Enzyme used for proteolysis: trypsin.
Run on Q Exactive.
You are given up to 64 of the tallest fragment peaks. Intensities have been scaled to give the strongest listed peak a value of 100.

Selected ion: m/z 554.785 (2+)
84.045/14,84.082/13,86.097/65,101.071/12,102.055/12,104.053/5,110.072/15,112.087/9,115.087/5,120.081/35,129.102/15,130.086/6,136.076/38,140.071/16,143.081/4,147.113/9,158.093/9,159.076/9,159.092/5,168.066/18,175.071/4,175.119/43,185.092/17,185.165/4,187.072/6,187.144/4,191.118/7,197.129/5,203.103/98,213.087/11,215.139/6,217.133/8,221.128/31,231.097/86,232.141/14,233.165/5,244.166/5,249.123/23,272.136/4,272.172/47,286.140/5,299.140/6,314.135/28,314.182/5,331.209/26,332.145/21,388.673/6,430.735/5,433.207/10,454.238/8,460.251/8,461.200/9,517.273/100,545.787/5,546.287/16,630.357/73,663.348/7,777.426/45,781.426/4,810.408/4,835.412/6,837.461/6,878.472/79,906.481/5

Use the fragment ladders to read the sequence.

A neutral mass of 1107.555 Da follows from the precursor at m/z 554.785 with charge 2+.

In the y series, reading runs from the C-terminus and begins at water plus a proton (19.018):
y1 175.119: +156.101 = R
y2 232.141: +57.022 = G
y3 331.209: +99.068 = V
y4 460.251: +129.042 = E
y5 517.273: +57.022 = G
y6 630.357: +113.084 = L/I
y7 777.426: +147.069 = F
y8 878.472: +101.046 = T
Beyond the last y ion, up to the whole peptide (MH+): 230.09 = a mass that would fit E + T, or M + V

b series, N-terminal end first, starting from the mass of a proton (1.007):
b2 231.097: +230.090 = a mass that would fit E + T, or M + V
b3 332.145: +101.048 = T

So far the sequence reads <gap 230.090>TFLGEVGR, with masses in place of the unread parts. L is written for L/I.

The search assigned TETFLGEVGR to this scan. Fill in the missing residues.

TE accounts for the 230.090 gap (calc. 230.090).
The whole peptide comes to 1107.556 Da, against 1107.555 measured.

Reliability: very strong, 99%
Labelled peaks: 175.119 -> y1; 232.141 -> y2; 331.209 -> y3; 460.251 -> y4; 517.273 -> y5; 630.357 -> y6; 777.426 -> y7; 878.472 -> y8; 231.097 -> b2; 332.145 -> b3; 158.093 -> y1-NH3; 314.182 -> y3-NH3; 430.735 -> y8-H2O(2+); 213.087 -> b2-H2O; 314.135 -> b3-H2O; 461.200 -> b4-H2O; 203.103 -> a2; 159.076 -> GE-CO internal; 187.072 -> GE internal; 221.128 -> TF-CO internal; 249.123 -> TF internal; 286.140 -> GEV internal; 84.045 -> imm E-H2O; 86.097 -> imm L/I; 102.055 -> imm E; 112.087 -> imm R-NH3; 120.081 -> imm F